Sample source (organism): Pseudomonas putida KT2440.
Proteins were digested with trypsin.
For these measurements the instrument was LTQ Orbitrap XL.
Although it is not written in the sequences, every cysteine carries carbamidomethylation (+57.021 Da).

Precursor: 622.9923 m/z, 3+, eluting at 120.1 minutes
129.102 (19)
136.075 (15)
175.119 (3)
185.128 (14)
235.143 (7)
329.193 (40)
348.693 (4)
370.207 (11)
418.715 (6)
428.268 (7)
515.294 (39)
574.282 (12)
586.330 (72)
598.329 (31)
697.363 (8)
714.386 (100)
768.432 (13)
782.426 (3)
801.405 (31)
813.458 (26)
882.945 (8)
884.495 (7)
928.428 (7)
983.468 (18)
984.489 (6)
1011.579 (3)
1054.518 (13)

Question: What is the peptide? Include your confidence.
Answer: LAANPAASSAEAVQASVGPR (confidence 99%)

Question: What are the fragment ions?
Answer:
- y1, 175.119
- y3, 329.193
- y5, 515.294
- y6, 586.330
- y7, 714.386
- y8, 813.458
- y9, 884.495
- b2, 185.128
- b4, 370.207
- b11, 983.468
- b12, 1054.518
- y7-NH3, 697.363
- y7-H2O²⁺, 348.693

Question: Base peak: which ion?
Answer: It is y7 at m/z 714.386: the last 7 residues (QASVGPR), charge 1+.

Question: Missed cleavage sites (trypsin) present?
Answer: Zero missed sites.